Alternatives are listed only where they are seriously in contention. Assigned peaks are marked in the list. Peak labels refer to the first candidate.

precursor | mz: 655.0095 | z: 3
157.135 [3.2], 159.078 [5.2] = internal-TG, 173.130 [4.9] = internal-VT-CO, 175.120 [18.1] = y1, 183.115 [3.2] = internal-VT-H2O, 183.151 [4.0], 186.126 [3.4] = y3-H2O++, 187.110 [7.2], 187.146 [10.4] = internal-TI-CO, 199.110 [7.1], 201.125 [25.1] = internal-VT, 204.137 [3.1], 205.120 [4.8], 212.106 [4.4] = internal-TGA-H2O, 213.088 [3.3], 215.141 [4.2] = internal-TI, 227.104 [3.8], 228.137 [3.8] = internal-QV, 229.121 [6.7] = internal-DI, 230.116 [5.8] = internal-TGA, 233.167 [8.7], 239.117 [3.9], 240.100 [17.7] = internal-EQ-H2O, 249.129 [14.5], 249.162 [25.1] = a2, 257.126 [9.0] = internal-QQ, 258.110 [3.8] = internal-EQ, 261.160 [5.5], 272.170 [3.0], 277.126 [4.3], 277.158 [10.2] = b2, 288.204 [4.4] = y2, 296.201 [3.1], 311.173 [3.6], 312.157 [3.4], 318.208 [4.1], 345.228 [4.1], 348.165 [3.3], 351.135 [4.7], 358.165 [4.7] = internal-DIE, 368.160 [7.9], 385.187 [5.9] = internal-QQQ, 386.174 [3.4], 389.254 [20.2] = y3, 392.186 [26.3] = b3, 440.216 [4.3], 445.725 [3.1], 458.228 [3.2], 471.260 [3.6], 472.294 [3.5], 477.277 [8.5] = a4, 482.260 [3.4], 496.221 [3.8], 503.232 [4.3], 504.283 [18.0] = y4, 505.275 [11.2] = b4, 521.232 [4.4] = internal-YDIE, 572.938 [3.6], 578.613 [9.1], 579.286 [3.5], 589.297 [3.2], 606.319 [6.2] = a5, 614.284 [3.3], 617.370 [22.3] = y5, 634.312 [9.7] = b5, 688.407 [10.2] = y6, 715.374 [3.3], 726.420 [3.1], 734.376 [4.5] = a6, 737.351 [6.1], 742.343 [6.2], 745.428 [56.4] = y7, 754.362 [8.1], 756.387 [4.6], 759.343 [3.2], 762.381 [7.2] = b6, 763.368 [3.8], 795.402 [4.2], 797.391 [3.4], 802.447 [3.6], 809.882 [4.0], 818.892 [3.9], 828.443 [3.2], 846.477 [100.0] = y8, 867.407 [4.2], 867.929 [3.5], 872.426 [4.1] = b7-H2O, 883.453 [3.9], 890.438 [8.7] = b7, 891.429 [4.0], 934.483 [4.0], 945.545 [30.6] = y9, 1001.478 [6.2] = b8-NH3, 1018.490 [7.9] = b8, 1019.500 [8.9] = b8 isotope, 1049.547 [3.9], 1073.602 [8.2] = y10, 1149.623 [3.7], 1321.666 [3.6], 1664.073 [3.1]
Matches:
1. LYDIEQQQVTGALDTIR - confident, 99%
Formula: C85H139N23O30
Mass error: +0.4 ppm
Bond coverage: 15 of 16
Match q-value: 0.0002
Residues the ladder does not order: L1-Y2

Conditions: Taxon: Sus scrofa. Recorded for this sample: material: small intestinal submucosa; treatment: decellularized (commercial). Enzyme used for proteolysis: trypsin. Measurements were performed with Orbitrap Fusion as the instrument.